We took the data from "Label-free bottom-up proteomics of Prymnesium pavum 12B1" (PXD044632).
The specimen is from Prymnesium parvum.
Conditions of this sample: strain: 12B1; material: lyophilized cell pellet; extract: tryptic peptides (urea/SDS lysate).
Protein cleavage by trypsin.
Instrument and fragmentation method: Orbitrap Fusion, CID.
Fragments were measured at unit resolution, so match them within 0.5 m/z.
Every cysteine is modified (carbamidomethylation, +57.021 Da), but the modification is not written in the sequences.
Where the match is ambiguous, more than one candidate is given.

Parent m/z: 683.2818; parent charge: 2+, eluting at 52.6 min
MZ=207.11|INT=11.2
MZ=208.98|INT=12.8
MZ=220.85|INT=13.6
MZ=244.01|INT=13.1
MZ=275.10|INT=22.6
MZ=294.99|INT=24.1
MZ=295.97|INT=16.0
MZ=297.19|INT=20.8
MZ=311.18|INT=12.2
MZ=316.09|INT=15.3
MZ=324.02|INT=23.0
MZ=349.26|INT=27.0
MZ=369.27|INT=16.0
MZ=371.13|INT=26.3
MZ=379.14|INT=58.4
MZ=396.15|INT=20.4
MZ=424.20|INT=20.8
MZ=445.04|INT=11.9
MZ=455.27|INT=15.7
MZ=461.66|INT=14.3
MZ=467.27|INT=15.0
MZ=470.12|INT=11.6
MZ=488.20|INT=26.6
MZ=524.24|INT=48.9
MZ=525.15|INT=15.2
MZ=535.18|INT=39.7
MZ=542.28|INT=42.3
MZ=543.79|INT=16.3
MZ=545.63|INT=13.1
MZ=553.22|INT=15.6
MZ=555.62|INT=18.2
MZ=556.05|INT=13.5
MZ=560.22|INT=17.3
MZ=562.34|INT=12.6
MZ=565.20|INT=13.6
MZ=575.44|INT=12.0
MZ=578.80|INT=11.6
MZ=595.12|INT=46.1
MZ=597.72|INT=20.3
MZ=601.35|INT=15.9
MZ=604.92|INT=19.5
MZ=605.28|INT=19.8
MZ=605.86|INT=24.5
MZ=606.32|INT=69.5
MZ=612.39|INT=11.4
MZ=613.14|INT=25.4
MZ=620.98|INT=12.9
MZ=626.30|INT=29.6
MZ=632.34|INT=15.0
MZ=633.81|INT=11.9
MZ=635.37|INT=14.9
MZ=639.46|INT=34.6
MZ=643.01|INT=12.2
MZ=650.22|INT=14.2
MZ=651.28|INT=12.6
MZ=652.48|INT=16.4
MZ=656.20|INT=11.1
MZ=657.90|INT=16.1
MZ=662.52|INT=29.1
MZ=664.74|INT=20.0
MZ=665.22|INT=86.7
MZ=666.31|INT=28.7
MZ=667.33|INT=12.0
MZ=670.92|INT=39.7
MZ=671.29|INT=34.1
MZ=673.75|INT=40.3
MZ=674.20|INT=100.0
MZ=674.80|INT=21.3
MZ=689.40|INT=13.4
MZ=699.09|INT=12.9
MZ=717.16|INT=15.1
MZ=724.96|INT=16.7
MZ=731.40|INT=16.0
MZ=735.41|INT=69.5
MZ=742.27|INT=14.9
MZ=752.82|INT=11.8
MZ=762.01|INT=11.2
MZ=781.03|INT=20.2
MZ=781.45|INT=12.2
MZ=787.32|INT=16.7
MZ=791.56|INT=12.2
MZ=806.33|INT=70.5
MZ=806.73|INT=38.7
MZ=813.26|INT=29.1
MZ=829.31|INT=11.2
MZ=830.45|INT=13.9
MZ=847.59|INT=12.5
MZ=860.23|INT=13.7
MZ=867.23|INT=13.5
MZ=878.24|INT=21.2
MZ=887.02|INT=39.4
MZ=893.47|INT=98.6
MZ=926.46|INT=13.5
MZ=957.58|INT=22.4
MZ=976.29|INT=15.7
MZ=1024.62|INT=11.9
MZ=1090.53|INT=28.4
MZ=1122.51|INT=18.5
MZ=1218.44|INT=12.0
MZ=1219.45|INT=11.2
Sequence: EPDMSAEAGEAMK
Confidence: near certain, 99%
Other candidates: n/a
Modifications: none
Formula: C54H88N14O23S2
Monoisotopic mass: 1364.5588 Da
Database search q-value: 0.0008
Annotation: 349.26 = y3 | 535.18 = y5 | 606.32 = y6 | 735.41 = y7 | 806.33 = y8 | 893.47 = y9 | 1024.62 = y10 | 560.22 = b5 | 1122.51 = y11-NH3 | 455.27 = b4-H2O | 542.28 = b5-H2O | 674.20 = precursor-H2O++